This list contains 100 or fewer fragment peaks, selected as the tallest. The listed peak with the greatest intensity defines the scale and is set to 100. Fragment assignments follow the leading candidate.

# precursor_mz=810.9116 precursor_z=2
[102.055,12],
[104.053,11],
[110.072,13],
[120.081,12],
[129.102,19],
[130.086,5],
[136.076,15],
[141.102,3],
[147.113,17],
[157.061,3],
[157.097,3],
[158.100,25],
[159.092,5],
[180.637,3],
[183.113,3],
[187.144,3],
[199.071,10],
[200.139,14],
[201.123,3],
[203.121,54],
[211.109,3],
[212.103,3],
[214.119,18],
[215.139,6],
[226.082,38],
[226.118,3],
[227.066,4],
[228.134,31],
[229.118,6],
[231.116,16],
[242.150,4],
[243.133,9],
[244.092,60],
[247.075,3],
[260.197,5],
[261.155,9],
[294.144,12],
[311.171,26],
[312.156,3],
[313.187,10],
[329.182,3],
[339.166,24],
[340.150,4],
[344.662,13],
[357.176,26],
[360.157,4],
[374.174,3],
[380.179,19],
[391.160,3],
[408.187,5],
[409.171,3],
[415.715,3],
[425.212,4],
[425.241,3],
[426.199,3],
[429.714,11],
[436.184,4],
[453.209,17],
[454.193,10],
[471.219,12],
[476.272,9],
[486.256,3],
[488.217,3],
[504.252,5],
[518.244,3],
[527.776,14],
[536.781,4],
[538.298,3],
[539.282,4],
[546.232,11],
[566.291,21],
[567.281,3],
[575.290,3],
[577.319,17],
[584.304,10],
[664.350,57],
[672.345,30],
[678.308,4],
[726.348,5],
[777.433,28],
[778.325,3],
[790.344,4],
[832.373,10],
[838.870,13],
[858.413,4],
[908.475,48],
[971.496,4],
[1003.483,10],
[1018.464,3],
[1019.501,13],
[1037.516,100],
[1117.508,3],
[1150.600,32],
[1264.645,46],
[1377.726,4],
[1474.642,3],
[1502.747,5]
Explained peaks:
* 102.055 = a1
* 104.053 = imm M
* 129.102 = y1-H2O
* 130.086 = y1-NH3
* 147.113 = y1
* 183.113 = internal IS-H2O
* 200.139 = internal NI-CO
* 201.123 = internal IS
* 215.139 = internal IE-CO
* 226.082 = b2-H2O
* 227.066 = b2-NH3
* 228.134 = internal NI
* 243.133 = internal IE
* 244.092 = b2
* 260.197 = y2
* 329.182 = a3
* 339.166 = b3-H2O
* 340.150 = b3-NH3
* 357.176 = b3
* 374.174 = internal IEM
* 453.209 = b4-H2O
* 454.193 = b4-NH3
* 471.219 = b4
* 476.272 = y4
* 488.217 = internal NIEM
* 566.291 = b5-H2O
* 567.281 = b5-NH3
* 577.319 = y5
* 584.304 = b5
* 664.350 = y6
* 777.433 = y7
* 908.475 = y8
* 1019.501 = y9-H2O
* 1037.516 = y9
* 1150.600 = y10
* 1264.645 = y11
* 1377.726 = y12
Rank 1: ENINIEMISTSEIK (99%)
Explained intensity: 60%; Observed mass: 1619.809 Da; Residues the ladder does not order: E1-N2, S11-E12

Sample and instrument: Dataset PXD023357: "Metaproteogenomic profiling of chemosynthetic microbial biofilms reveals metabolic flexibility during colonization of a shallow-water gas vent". Experimental condition: organism: microbial mat metagenome (Epsilon- and Gammaproteobacteria); material: filamentous microbial biofilm; setting: shallow-water marine gas vent, about 3 m depth; extract: total protein, Laemmli buffer and urea, in-gel trypsin digest; method: label-free nanoLC-MS/MS, C18, Q Exactive HF, data-dependent acquisition. Digestion protease: trypsin.